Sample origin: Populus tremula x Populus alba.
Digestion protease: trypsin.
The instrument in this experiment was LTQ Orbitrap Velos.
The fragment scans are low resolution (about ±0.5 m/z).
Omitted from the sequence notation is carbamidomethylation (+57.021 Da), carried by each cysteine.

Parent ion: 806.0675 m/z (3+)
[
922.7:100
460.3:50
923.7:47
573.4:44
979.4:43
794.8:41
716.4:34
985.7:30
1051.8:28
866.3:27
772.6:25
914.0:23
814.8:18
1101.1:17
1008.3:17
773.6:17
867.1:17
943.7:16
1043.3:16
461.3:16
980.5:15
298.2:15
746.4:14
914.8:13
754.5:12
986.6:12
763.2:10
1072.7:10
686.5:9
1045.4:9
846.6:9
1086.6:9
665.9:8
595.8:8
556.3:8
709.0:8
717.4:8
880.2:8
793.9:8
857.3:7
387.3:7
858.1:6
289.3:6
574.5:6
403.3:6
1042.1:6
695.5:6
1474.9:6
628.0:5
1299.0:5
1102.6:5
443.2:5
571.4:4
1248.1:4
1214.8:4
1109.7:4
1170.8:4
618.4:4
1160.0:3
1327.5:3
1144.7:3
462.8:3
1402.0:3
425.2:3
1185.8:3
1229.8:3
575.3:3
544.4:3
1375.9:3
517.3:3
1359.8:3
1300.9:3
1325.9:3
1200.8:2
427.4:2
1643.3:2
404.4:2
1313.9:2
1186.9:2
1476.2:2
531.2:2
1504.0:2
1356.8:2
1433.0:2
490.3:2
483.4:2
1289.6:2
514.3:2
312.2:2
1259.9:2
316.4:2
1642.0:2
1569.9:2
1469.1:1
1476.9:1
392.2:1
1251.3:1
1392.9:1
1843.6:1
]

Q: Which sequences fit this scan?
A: DTVSQQINVTCEVQQLLGNNR (prob. 99%)

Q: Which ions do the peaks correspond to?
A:
y2: 289.3
b3-H2O: 298.2
b3: 316.4
y4-NH3: 443.2
y4: 460.3
y4 M+1: 461.3
y5-NH3: 556.3
y5: 573.4
y5 M+1: 574.5
y11++: 665.9
y6: 686.5
y12++: 716.4
b7-H2O: 754.5
b7: 772.6
b15++: 866.3
b16++: 922.7
y16++: 943.7
b17++: 979.4
b9: 985.7
b9 M+1: 986.6
b10: 1086.6
y10: 1170.8
b12: 1375.9
b13: 1474.9